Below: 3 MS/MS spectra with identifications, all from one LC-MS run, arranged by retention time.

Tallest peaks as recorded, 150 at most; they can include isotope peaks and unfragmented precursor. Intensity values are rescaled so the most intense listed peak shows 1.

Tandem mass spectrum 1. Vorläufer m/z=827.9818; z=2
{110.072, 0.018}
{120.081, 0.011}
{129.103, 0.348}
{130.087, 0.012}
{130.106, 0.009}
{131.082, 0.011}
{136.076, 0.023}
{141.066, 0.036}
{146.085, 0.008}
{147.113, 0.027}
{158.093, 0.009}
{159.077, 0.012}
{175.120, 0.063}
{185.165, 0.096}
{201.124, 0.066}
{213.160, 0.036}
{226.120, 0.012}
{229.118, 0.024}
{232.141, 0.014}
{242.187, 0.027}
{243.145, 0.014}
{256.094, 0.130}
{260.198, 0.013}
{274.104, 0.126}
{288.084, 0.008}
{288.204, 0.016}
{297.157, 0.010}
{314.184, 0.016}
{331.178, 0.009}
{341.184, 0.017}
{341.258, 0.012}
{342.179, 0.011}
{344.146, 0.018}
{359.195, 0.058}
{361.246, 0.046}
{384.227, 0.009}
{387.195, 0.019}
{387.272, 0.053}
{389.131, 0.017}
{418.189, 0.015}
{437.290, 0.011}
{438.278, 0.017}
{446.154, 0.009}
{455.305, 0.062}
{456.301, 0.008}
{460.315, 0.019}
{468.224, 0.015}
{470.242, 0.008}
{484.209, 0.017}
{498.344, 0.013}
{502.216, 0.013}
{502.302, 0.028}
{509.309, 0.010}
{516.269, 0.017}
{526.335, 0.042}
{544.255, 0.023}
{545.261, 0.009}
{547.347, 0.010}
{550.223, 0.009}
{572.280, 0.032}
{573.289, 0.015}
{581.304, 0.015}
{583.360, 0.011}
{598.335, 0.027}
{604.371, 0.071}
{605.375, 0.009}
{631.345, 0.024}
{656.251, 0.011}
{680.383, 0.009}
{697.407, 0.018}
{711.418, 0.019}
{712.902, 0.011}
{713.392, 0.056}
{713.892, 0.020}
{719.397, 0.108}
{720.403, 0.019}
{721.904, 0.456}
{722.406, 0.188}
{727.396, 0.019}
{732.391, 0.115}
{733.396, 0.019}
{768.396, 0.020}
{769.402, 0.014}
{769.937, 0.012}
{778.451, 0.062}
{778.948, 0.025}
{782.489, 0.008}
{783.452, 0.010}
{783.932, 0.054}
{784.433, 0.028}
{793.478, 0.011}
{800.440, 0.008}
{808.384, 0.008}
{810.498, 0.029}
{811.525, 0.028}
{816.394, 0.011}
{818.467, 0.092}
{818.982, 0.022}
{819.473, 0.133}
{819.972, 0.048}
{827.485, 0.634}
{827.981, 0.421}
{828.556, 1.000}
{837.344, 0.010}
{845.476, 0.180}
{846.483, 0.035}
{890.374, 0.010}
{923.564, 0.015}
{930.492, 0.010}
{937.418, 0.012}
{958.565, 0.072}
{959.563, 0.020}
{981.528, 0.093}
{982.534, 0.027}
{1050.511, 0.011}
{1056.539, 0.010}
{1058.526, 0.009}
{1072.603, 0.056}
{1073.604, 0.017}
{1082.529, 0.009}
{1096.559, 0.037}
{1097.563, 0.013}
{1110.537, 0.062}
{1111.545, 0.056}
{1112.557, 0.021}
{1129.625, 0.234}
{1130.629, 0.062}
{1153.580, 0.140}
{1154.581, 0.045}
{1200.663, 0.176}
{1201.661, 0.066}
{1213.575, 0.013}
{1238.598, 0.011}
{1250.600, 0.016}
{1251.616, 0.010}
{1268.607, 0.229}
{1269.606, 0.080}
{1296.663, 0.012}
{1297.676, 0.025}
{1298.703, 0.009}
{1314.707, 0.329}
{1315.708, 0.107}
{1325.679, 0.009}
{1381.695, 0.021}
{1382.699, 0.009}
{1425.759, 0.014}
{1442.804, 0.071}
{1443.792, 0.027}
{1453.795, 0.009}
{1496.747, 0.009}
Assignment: VIKNAGNIITEDVIR - confident, 99%
Explained intensity: 44%
Protein match: Carbonic anhydrase (MMP1299, Q6LXQ0)
Residues: 38-52
Neutral mass: 1653.949 Da
Ions assigned: 158.093 (y1-NH3); 175.120 (y1); 185.165 (a2); 213.160 (b2); 242.187 (internal-IK); 243.145 (internal-KN); 288.204 (y2); 314.184 (internal-KNA); 341.258 (b3); 344.146 (internal-EDV); 387.272 (y3); 437.290 (b4-H2O); 438.278 (b4-NH3); 455.305 (b4); 498.344 (a5); 502.302 (y4); 509.309 (b5-NH3); 526.335 (b5); 583.360 (b6); 631.345 (y5); 680.383 (b7-NH3); 697.407 (b7); 712.902 (y13-H2O 2+); 713.392 (y13-NH3 2+); 713.892 (y13-NH3 2+ isotope); 721.904 (y13 2+); 722.406 (y13 2+ isotope); 732.391 (y6); 733.396 (y6 isotope); 769.937 (y14-NH3 2+); 778.451 (y14 2+); 778.948 (y14 2+ isotope); 818.982 (p-H2O 2+); 819.473 (p-NH3 2+); 819.972 (p-NH3 2+ isotope); 827.981 (p 2+); 845.476 (y7); 846.483 (y7 isotope); 923.564 (b9); 958.565 (y8); 959.563 (y8 isotope); 1072.603 (y9); 1073.604 (y9 isotope); 1129.625 (y10); 1130.629 (y10 isotope); 1200.663 (y11); 1201.661 (y11 isotope); 1297.676 (y12-NH3); 1314.707 (y12); 1315.708 (y12 isotope); 1442.804 (y13)

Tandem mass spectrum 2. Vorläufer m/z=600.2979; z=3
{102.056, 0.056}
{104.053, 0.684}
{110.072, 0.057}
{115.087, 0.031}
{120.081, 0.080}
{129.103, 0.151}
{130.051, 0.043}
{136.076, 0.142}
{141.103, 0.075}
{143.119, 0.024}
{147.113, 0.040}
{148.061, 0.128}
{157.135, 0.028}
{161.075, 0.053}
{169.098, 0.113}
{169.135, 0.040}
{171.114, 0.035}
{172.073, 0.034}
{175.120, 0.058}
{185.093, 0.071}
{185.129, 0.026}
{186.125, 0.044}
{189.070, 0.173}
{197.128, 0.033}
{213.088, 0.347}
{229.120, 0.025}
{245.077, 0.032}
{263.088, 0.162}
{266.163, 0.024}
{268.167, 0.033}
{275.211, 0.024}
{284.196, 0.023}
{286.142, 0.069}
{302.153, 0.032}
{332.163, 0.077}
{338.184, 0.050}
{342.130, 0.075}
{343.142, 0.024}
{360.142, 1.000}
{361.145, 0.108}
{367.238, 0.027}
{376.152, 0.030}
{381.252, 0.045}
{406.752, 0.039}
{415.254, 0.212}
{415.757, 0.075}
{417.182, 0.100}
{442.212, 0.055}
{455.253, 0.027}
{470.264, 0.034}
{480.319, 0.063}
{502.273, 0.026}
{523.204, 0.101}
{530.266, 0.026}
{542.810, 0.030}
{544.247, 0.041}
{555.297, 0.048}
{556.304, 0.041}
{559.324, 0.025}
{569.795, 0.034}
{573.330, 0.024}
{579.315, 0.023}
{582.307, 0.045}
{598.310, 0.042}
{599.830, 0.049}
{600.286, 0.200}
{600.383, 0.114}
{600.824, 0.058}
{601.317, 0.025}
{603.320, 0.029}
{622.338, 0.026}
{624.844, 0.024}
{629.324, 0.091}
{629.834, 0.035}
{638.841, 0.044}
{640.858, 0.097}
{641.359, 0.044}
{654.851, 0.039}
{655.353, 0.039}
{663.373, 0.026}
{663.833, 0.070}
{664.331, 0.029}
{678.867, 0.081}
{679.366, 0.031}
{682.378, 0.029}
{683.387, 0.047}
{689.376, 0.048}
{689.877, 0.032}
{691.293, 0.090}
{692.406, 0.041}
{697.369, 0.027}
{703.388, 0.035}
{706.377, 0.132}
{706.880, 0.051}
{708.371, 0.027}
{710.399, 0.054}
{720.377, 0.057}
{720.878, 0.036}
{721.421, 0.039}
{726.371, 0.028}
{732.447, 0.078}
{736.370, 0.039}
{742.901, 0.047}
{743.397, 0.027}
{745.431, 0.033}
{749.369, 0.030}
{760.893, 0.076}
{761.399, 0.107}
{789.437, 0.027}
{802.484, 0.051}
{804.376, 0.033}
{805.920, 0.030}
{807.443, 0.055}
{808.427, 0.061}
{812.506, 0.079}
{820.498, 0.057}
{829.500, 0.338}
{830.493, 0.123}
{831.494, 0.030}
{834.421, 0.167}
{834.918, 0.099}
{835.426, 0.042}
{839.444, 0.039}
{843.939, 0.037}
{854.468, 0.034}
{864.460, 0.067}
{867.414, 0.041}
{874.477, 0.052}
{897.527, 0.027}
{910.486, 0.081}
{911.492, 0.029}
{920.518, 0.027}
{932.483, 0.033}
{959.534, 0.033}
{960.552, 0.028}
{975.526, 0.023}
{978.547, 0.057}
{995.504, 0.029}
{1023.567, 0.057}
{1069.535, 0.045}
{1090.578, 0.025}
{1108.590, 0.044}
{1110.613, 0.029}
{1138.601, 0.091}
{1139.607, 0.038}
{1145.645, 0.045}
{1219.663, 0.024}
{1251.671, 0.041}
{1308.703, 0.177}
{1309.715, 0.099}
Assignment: MGLDLAEHKLPAYPDE - confident, 99%
Explained intensity: 46%
Neutral mass: 1797.872 Da
Ions assigned: 102.056 (E immonium); 104.053 (M immonium); 110.072 (H immonium); 130.051 (y1-H2O); 136.076 (Y immonium); 141.103 (internal-PA-CO); 143.119 (internal-GL-CO); 148.061 (y1); 157.135 (internal-LA-CO); 161.075 (a2); 169.098 (internal-PA); 171.114 (internal-GL); 185.093 (internal-PD-CO); 185.129 (internal-LA); 189.070 (b2); 213.088 (internal-PD); 229.120 (internal-LD); 245.077 (y2-H2O); 263.088 (y2); 266.163 (internal-HK); 286.142 (internal-GLD); 302.153 (b3); 332.163 (internal-PAY); 342.130 (y3-H2O); 360.142 (y3); 361.145 (y3 isotope); 376.152 (internal-YPD); 417.182 (b4); 502.273 (a5); 523.204 (y4); 530.266 (b5); 603.320 (b11 2+); 629.834 (b12-H2O 2+); 638.841 (b12 2+); 691.293 (y6); 720.377 (b13 2+); 720.878 (b13 2+ isotope); 749.369 (y13 2+); 804.376 (y7); 805.920 (y14 2+); 834.421 (y15 2+); 834.918 (y15 2+ isotope); 835.426 (y15 2+ 2nd isotope); 867.414 (b8); 932.483 (y8); 995.504 (b9); 1069.535 (y9); 1090.578 (b10-H2O); 1108.590 (b10)
Likely also present: VPVALVGTTMPGGMVIKK (3+), giving 147.113 (y1); 197.128 (b2); 275.211 (y2); 367.238 (b4); 480.319 (b5); 732.447 (y7); 829.500 (y8); 1219.663 (y12)

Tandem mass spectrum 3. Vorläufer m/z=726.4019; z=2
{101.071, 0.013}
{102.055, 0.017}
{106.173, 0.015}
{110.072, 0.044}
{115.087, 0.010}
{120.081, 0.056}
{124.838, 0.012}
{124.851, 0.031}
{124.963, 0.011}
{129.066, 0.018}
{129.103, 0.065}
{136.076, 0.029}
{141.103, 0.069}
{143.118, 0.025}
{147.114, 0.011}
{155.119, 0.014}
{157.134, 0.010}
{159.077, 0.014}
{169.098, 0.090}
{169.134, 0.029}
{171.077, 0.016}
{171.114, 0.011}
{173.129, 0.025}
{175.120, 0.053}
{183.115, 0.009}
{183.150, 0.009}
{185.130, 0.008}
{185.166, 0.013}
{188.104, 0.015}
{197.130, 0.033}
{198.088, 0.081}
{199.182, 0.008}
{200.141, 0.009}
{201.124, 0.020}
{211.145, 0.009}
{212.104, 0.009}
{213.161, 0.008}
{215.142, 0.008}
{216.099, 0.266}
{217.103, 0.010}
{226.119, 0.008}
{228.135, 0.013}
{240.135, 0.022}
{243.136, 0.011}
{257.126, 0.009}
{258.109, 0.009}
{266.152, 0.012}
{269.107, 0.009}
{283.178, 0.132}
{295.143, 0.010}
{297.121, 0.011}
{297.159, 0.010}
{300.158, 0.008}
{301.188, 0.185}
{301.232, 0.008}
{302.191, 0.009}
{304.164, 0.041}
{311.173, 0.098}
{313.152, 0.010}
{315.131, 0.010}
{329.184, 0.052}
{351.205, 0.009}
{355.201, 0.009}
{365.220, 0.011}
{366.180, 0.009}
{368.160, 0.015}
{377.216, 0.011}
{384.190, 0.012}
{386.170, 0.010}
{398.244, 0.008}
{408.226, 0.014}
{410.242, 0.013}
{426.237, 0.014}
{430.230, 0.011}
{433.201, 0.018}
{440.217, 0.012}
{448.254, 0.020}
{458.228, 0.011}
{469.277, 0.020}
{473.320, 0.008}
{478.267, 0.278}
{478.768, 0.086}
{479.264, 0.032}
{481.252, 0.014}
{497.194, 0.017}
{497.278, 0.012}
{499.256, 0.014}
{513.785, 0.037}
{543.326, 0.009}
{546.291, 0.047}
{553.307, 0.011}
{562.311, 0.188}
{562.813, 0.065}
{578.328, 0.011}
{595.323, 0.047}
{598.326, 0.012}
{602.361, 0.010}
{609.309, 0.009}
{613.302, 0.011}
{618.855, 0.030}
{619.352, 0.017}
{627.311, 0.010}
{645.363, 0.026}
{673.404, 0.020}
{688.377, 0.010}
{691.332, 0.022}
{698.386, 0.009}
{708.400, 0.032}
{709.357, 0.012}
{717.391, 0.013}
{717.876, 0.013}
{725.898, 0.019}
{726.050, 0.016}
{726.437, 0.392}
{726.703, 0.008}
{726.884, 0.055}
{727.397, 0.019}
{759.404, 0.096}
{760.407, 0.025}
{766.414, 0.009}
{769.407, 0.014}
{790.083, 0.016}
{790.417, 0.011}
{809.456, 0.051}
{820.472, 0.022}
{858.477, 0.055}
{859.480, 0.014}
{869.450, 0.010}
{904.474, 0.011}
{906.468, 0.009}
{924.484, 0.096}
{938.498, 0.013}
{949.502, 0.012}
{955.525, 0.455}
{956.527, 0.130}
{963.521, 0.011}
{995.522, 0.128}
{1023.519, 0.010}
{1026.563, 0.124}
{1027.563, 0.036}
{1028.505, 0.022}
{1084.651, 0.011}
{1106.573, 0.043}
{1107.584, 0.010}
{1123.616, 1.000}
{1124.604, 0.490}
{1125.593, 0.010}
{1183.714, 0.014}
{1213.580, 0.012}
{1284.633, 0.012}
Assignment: AGSLPAPVNVLEER - confident, 99%
Explained intensity: 61%
Protein match: Protein translocase subunit SecD (secD, Q72B20)
Residues: 344-357
Neutral mass: 1450.789 Da
Ions assigned: 101.071 (a2); 102.055 (E immonium); 129.066 (b2); 141.103 (internal-PA-CO); 169.098 (internal-PA); 169.134 (internal-PV-CO); 173.129 (internal-SL-CO); 175.120 (y1); 183.115 (internal-SL-H2O); 183.150 (internal-LP-CO); 185.166 (internal-VL-CO); 188.104 (a3); 197.130 (internal-PV); 198.088 (b3-H2O); 201.124 (internal-SL); 211.145 (internal-LP); 213.161 (internal-VL); 215.142 (internal-LE-CO); 216.099 (b3); 217.103 (b3 isotope); 243.136 (internal-LE); 266.152 (internal-PAP); 301.188 (a4); 302.191 (a4 isotope); 304.164 (y2); 311.173 (b4-H2O); 329.184 (b4); 355.201 (internal-GSLP); 365.220 (internal-PAPV); 398.244 (a5); 408.226 (b5-H2O); 410.242 (internal-PVNV); 426.237 (b5); 469.277 (a6); 478.267 (y8 2+); 478.768 (y8 2+ isotope); 479.264 (internal-PAPVN); 497.278 (b6); 513.785 (y9 2+); 546.291 (y4); 553.307 (y10-H2O 2+); 562.311 (y10 2+); 562.813 (y10 2+ isotope); 618.855 (y11 2+); 619.352 (y11 2+ isotope); 645.363 (y5); 717.391 (p-H2O 2+); 759.404 (y6); 760.407 (y6 isotope); 790.417 (b9-NH3); 858.477 (y7); 859.480 (y7 isotope); 938.498 (y8-NH3); 955.525 (y8); 956.527 (y8 isotope); 1026.563 (y9); 1027.563 (y9 isotope); 1123.616 (y10)
Likely also present: TGGIEADTLFATTR (2+), giving 159.077 (b2); 377.216 (y3); 448.254 (y4); 458.228 (b5); 595.323 (y5); 809.456 (y7); 924.484 (y8); 995.522 (y9)

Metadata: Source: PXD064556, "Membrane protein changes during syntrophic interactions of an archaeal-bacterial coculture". Organisms in this study: Nitratidesulfovibrio vulgaris str. Hildenborough and Methanococcus maripaludis S2. Stationary-phase cells pelleted, washed, sonicated in Tris; 100 µg protein reduced, alkylated and trypsin-digested by protein aggregation capture; peptides analysed by EASY nanoLC1000 with Orbitrap Exploris 480 MS/MS, label-free. Experimental condition: material: whole cells; medium: CCMA medium, anaerobic, 37 °C; time: stationary phase. For digestion, trypsin was used. The fragmentation method was HCD, and the measurements were made on Orbitrap Exploris 480.